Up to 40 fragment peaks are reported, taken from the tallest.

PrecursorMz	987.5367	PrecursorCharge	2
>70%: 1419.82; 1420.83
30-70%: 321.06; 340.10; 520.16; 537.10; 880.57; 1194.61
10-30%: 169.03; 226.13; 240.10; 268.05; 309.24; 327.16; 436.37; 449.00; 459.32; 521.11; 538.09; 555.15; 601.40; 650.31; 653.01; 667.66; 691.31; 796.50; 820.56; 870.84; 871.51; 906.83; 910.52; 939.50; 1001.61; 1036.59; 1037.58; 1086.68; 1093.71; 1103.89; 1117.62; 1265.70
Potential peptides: {"GSAPAGNPGATGPPLKPAVTLT": "90%"}
Modifications: none; Elemental formula: C87H144N24O28; Calculated monoisotopic mass: 1973.0582 Da; Precursor mass error: +0.3 ppm; Intensity explained: 41%; Bonds covered: 7 of 21; From protein: Chromodomain-helicase-DNA-binding protein 8 (CHD8, Q9HCK8); Residues: 255-276; Measured neutral mass: 1973.059 Da; Residues the ladder does not order: G1-N7, P8-G9, P14-K16, P17-T22
Fragment annotation:
mz,ion
537.10,b(7)-H2O
555.15,b(7)
601.40,y(6)
653.01,y(14)-H2O++
691.31,b(9)-H2O
939.50,y(9)
1036.59,y(10)
1093.71,y(11)
1194.61,y(12)
1265.70,y(13)
1419.82,y(15)
1420.83,y(15) isotope

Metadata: The sample is from Homo sapiens. The sample: strain: iPSC-derived neural progenitor line GM8330-8; material: nuclear fraction; treatment: CHD8 immunoprecipitation (antibody NB100-60417, N-terminal); extract: co-immunoprecipitate, in-gel trypsin digest. Cleaved with trypsin. Note that the data were acquired on Orbitrap Fusion with HCD fragmentation. MS2 resolution: low (0.5 m/z tolerance).